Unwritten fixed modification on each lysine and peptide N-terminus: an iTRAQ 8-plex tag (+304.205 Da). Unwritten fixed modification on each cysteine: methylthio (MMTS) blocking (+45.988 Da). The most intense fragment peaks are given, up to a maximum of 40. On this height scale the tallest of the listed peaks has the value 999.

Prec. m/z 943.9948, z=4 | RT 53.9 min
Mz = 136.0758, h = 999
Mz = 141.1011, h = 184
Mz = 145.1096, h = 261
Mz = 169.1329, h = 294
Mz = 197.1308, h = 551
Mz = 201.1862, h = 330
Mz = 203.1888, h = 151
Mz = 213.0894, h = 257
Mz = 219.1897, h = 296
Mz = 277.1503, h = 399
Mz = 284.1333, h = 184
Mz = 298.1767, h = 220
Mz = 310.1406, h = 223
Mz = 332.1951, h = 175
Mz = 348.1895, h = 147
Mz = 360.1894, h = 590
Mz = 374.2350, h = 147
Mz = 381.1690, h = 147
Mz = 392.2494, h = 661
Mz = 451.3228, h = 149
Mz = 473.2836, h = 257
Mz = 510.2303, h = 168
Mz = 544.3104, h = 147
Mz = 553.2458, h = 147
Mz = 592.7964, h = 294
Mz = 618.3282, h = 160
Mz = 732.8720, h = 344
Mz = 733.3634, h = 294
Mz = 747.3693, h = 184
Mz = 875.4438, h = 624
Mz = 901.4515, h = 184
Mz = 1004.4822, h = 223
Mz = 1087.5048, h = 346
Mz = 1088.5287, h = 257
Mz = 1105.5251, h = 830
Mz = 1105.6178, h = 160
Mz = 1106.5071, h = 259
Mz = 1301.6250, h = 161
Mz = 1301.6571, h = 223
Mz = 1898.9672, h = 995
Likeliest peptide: SPEEGAETPVYLALLPPDAEGPHGQFVSEK (confidence 0.90)
Mods: only the fixed ones; Molecular formula: C156[13C]14H262N40[15N]2O54; Mass error: +1.2 ppm; Backbone bonds with an ion: 10 of 29; Order taken from the database: P2-E3, G5-A6, P9-V10, Y11-L15, P17-E29
Interpreted peaks:
- imm(Y), 136.0758
- y15, 1898.9672
- b8, 1105.5251
- b1, 392.2494
- b6, 875.4438
- internal PVY, 360.1894
- b8-H2O, 1087.5048
- internal PD, 213.0894
- internal PPD, 310.1406
- b7, 1004.4822
- b10, 1301.6571
- internal TPV, 298.1767
- b4, 747.3693
- y14²⁺, 901.4515
- b3, 618.3282
- y1, 451.3228
- internal YLA, 348.1895
- internal PVYLA, 544.3104

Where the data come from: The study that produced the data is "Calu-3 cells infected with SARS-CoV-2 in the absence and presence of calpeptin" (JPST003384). Organism of origin: Homo sapiens. Recorded for this sample: strain: Calu-3; material: cells. The digesting enzyme was trypsin. For these measurements the instrument was TripleTOF 5600.